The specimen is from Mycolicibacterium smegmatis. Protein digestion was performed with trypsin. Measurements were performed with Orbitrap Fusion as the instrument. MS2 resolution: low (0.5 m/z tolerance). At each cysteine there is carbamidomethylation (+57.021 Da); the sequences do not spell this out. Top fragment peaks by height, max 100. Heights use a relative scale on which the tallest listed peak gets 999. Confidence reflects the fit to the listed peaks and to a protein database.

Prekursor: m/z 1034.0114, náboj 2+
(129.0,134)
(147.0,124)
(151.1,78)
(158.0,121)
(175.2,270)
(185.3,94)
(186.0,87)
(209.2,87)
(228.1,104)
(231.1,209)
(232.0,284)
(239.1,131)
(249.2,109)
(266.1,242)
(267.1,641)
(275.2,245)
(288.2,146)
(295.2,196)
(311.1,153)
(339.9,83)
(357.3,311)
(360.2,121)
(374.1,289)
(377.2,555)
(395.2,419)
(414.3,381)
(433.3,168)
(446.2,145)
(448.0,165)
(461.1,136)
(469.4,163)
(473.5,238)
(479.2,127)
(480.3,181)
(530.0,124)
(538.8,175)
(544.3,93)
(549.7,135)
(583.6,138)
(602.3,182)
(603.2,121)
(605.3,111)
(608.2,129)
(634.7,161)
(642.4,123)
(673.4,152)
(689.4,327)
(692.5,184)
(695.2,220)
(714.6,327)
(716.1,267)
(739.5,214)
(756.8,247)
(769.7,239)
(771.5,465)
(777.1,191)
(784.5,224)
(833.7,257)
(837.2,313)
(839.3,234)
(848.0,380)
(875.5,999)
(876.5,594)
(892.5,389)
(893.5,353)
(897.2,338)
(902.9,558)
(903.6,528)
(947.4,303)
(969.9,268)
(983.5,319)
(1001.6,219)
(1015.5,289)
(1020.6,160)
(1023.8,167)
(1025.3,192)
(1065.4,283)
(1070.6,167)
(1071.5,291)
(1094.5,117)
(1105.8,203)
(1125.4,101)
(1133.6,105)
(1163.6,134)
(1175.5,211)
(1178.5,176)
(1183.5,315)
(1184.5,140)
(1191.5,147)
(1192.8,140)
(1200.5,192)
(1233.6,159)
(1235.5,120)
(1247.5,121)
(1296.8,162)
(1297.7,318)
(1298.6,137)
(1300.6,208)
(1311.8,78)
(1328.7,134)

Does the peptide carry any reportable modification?
No, there is none to report.

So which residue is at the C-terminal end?
Lysine [K].

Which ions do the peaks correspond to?
147.0: y1
275.2: y3
374.1: y4
473.5: y5
602.3: y6
739.5: y7
1247.5: y11
837.2: y16^2
266.1: b2
395.2: b3
1191.5: b11
897.2: b16^2
129.0: y1-H2O
249.2: b2-NH3
377.2: b3-H2O
1311.8: b12-NH3
1328.7: b12 or y12-H2O
1025.3: parent-H2O^2

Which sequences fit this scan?
KHEPDGGVSFHHHEVVGAK (confidence 99%)

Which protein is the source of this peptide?
Poly(A) polymerase PcnA (pcnB, I7GBZ5), residues 309 to 327.

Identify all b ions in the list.
b2, b3, b11 and b16.